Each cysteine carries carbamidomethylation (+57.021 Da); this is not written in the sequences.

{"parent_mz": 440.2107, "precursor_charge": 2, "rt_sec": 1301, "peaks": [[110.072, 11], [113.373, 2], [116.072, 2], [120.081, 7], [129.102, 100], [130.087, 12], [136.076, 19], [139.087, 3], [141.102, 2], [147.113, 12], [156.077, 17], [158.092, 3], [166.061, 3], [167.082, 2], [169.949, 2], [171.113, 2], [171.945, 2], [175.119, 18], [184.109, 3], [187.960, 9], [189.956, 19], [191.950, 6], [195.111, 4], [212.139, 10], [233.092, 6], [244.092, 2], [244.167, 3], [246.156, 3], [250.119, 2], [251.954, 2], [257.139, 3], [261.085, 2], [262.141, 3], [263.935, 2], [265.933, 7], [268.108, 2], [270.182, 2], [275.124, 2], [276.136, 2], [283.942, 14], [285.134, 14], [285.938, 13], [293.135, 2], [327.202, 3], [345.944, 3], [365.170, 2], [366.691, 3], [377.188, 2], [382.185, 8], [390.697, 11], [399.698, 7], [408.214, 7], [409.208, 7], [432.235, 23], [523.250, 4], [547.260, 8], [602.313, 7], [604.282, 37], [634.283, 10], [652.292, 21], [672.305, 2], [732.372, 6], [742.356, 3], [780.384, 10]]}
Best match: M(+15.99)KGDWAR
Estimated confidence: confident
Modifications: oxidation on M1
Elemental formula: C37H58N12O11S
Monoisotopic mass: 878.4069 Da
Precursor error: -0.0 ppm
Share of listed intensity explained: 21%
Protein: Phospholipid phosphatase 1 (PLPP1, O14494)
Location: 190-196
Neutral mass: 878.407 Da
Labelled peaks: y1-NH3 158.09, y1 175.12, b2-CH4SO 212.14, y2 246.16, b2 276.14, y6(2+) 366.69, y3 432.24, y4 547.26, y5 604.28, y6 732.37

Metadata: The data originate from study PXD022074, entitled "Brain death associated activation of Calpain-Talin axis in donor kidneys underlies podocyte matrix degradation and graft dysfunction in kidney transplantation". Sample species: Homo sapiens. Sample conditions: run type: fraction series; material: kidney cortex biopsy, pooled; fraction: gel slice 17. The protease used was trypsin. Spectra were acquired on Q Exactive HF.